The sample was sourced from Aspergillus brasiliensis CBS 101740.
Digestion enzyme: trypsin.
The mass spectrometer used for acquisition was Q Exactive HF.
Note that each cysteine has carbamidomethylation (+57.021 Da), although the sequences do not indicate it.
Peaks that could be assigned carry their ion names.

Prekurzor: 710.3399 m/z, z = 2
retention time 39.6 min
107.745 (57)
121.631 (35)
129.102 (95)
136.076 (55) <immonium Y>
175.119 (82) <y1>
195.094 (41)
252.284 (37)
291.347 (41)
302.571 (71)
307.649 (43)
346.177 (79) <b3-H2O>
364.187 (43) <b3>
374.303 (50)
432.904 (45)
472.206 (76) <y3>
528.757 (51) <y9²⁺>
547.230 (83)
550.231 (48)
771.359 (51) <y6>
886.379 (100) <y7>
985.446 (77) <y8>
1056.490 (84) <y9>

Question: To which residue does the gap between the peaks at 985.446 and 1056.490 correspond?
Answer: A gap of 71.044 fits alanine (A), residue mass 71.037.

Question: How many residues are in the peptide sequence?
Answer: Its length is 12 residues.

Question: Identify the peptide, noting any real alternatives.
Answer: YSLAVDAIDHCR (firm)

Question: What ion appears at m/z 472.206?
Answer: The signal at m/z 472.206 corresponds to y3, namely the last 3 residues (HCR), charge 1+.